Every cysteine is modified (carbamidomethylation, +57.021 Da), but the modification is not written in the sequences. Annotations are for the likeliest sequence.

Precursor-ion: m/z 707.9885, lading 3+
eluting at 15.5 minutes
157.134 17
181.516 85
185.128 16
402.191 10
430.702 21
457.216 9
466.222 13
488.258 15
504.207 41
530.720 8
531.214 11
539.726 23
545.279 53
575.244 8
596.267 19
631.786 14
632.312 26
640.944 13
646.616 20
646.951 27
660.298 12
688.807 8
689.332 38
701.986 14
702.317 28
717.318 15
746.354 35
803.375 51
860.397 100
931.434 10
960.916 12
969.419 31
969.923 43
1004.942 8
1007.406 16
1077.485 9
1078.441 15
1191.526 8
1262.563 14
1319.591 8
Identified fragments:
ion	m/z
y5	488.26
y6	545.28
y7	632.31
y8	689.33
y9	746.35
y10	803.38
y10(2+)	402.19
y11	860.40
y11(2+)	430.70
y12	931.43
y12(2+)	466.22
y21(2+)	969.42
y21(3+)	646.62
y22(2+)	1004.94
b2	185.13
b10	1077.49
b11	1191.53
b11(2+)	596.27
b12	1262.56
b12(2+)	631.79
b13	1319.59
b13(2+)	660.30
b14(2+)	688.81
b15(2+)	717.32
y12-H2O(2+)	457.22
y21-NH3(2+)	960.92
a2	157.13
precursor-H2O(3+)	701.99
precursor-NH3(3+)	702.32
y21(3+) iso1	646.95
y21(2+) iso1	969.92
ID: LAPGVHEEDENAGGGGSGGGAQR 99%
Elemental formula: C84H132N30O35 | Monoisotopic mass: 2120.9471 Da | Precursor mass error: -1.6 ppm | Share of listed intensity explained: 76% | Bond coverage: 11 of 22 | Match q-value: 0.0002 | Organism: Chlamydomonas reinhardtii | Precursor neutral mass: 2120.944 Da | Residues whose order the peaks leave open: P3-E10, G19-R23

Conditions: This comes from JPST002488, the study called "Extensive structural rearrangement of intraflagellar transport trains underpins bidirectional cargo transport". Sample source (organism): Chlamydomonas reinhardtii. Conditions of this sample: strain: CC-4422 (dhc1b-3, mt+); genotype: dhc1b-3 temperature-sensitive dynein-2 heavy chain mutant; material: cilia; treatment: 34 °C for 10 hours, in situ DSSO cross-linking; medium: Tris-acetate-phosphate (TAP); extract: DSSO cross-linked peptides, size exclusion chromatography fraction; fraction: SEC C4. Digestion: trypsin. The mass spectrometer was Orbitrap Eclipse.